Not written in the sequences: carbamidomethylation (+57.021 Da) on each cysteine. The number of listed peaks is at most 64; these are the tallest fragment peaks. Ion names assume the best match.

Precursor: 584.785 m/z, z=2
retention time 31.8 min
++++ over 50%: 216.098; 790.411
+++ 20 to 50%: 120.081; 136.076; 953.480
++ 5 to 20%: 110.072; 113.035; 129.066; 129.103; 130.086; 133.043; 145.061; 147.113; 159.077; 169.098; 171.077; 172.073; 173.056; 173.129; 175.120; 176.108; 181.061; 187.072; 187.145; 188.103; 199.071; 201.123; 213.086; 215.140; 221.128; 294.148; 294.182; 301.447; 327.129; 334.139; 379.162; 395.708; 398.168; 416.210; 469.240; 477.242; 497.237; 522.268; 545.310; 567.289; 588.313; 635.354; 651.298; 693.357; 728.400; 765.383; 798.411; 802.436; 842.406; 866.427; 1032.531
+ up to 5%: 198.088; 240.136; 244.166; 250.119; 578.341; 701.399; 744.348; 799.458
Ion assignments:
m/z 147.113: y1+ +K
m/z 294.182: y2+ +F
m/z 693.357: y6+
m/z 790.411: y7+ +P
m/z 395.708: y7++
m/z 953.480: y8+ +Y
m/z 477.242: y8++
m/z 216.098: b2+ +TN
m/z 379.162: b3+ +Y
m/z 129.103: y1-H2O+
m/z 130.086: y1-NH3+
m/z 198.088: b2-H2O+
m/z 199.071: b2-NH3+
m/z 188.103: a2+
m/z 213.086: int(PD)
m/z 327.129: int(PDN)
m/z 398.168: int(PDNA)
m/z 497.237: int(PDNAV)
m/z 120.081: Imm-F
m/z 136.076: Imm-Y
Candidates, best first:
* TNYPDNAVFK, firm
Calculated mass: 1167.5560 Da
Intensity explained: 57%
Bonds covered: 5 of 9
Precursor neutral mass: 1167.555 Da
Cleavage: one end was not made by the enzyme
Order taken from the database: T1-N2, D5-V8

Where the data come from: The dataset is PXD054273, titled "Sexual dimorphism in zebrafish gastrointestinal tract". Taxonomy: Danio rerio. The peptides result from digestion with trypsin. Acquisition: HCD on Q Exactive HF.